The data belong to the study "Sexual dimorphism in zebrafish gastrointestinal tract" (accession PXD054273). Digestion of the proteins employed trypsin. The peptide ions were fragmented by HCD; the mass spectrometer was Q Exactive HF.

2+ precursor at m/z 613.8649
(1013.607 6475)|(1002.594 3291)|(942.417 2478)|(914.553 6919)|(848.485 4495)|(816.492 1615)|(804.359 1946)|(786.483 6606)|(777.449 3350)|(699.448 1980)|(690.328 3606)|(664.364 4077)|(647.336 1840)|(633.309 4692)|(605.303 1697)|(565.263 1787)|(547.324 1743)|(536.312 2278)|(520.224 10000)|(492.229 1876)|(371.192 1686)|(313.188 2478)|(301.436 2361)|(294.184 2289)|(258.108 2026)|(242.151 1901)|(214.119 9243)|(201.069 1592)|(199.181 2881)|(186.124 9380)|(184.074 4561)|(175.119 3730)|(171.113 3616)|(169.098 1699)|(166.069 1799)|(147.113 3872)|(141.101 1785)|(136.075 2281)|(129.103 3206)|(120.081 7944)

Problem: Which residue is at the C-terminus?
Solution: R (arginine).

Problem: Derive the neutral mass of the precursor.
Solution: 1225.715 Da, which is the difference m/z − 1.00728 multiplied by 2.

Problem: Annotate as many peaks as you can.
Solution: 175.119 y(1)+, 186.124 a(2)+, 214.119 b(2)+, 313.188 b(3)+, 699.448 y(6)+, 786.483 y(7)+, 914.553 y(8)+, 1013.607 y(9)+

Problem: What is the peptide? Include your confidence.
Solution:
1. NVVQSVLQAIR | confident, 99%

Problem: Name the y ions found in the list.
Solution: y1, y6, y7, y8 and y9.

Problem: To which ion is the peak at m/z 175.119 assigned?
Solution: The peak at m/z 175.119 is assigned to y(1)+, which represents the last residue (R), charge 1+.

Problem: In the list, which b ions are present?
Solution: b2 and b3.

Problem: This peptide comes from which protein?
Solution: Cytoplasmic FMR1-interacting protein 1 homolog (cyfip1, Q90YM8), residues 505 to 515.